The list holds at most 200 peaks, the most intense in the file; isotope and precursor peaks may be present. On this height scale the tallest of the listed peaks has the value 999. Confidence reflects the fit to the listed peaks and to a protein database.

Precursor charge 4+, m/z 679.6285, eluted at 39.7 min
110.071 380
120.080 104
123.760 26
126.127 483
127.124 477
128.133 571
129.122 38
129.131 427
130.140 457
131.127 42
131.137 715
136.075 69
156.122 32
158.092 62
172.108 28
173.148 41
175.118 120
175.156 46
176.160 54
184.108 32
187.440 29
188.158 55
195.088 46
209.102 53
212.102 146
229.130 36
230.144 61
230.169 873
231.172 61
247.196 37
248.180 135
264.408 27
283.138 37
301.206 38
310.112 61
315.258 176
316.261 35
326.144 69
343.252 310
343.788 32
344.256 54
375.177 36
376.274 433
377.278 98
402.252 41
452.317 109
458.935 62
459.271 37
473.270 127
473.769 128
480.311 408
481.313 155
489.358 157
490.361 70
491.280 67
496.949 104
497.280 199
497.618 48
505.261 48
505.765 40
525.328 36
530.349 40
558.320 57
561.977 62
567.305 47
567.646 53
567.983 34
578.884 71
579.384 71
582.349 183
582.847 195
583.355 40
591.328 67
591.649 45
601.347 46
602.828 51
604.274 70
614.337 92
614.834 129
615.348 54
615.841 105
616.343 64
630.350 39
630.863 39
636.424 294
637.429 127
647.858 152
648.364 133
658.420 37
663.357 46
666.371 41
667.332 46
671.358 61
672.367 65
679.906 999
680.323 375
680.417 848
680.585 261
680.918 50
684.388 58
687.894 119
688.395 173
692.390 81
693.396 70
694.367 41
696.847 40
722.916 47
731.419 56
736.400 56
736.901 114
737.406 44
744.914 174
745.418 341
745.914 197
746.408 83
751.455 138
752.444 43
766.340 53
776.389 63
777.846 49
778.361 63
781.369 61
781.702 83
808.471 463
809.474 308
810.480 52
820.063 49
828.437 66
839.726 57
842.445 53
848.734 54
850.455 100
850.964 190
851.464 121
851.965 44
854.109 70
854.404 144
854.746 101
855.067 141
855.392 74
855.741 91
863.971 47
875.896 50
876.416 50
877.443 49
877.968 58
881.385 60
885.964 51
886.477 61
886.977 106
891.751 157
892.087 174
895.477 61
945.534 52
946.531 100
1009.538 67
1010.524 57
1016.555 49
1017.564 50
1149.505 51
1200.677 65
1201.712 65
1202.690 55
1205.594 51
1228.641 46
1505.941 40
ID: [+229.1629]-LHPDK[+229.1629]NPNNPNAHGDFLK[+229.1629]
ID confidence: 99%
Molecular formula: C113[13C]12H194N31[15N]3O33 | Calculated mass: 2714.4861 Da | Precursor mass error: -0.4 ppm | Bond coverage: 14 of 17 | Observed mass: 2714.485 Da | Order not fixed by the main ion series: P3-D4, P7-N8, P10-N11
Marked peaks:
imm. H	110.071
imm. F	120.080
tag reporter	126.127
tag reporter	127.124
tag reporter	128.133
tag reporter	129.131
tag reporter	130.140
tag reporter	131.137
cleaved tag	230.169
cleaved tag isotope	231.172
int(PNA)	283.138
int(HGD)	310.112
a1	315.258
a1 isotope	316.261
int(NPN)	326.144
b1	343.252
b1 isotope	344.256
y1	376.274
y1 isotope	377.278
a2	452.317
b8^3+	458.935
b8^3+ isotope	459.271
y6^2+	473.270
y6^2+ isotope	473.769
b2	480.311
b2 isotope	481.313
y2	489.358
y2 isotope	490.361
b9^3+	496.949
b5^2+	525.328
b11^3+	567.305
b6^2+	582.349
b6^2+ isotope	582.847
y9^2+	614.337
y9^2+ isotope	614.834
y3	636.424
y3 isotope	637.429
y10^2+	671.358
int(PDK[+229.1629]N)	684.388
b8^2+	687.894
b8^2+ isotope	688.395
b4	692.390
b4 isotope	693.396
b9-NH3^2+	736.400
b9^2+	744.914
y4	751.455
y5	808.471
y5 isotope	809.474
y5 2nd isotope	810.480
b11^2+	850.455
int(PDK[+229.1629]NPN)	895.477
y6	945.534
y7	1016.555
y7 isotope	1017.564

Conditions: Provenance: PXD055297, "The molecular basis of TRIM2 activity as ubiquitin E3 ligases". Species in the dataset: Homo sapiens and Mus musculus. Digestion enzyme: trypsin. Fragmentation was carried out by HCD.